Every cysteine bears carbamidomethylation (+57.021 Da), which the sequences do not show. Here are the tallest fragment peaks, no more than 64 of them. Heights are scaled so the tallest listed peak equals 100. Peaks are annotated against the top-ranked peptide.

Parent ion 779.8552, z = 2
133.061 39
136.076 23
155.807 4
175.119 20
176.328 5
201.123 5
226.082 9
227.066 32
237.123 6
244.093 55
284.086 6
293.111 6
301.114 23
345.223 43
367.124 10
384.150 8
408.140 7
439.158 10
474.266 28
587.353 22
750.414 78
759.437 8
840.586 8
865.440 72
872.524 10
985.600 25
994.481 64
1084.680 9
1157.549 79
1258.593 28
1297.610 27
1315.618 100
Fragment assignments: {"175.119": "y1 +R", "345.223": "y3 +GL", "474.266": "y4 +E", "587.353": "y5 +L", "750.414": "y6 +Y", "865.440": "y7 +D", "994.481": "y8 +E", "1157.549": "y9 +Y", "1258.593": "y10 +T", "1315.618": "y11 +G", "244.093": "b2 +DQ", "301.114": "b3 +G", "1297.610": "y11-H2O", "226.082": "b2-H2O", "227.066": "b2-NH3", "284.086": "b3-NH3", "384.150": "b4-H2O", "293.111": "internal YE", "408.140": "internal YED", "136.076": "Imm-Y"}
Shortlist:
1. DQGTYEDYLEGLR (0.99)
Calculated mass: 1557.6947 Da
Precursor mass error: +0.7 ppm
Cleavages seen: 10 of 12
Species: Mus musculus
Precursor neutral mass: 1557.696 Da

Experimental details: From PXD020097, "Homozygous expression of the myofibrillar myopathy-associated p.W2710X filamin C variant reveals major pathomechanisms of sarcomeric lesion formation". This sample is of Mus musculus origin. Conditions of this sample: material: soleus muscle fiber sarcoplasm, laser-microdissected; extract: tryptic digest. Proteins were cut into peptides with trypsin. The instrument in this experiment was Q Exactive.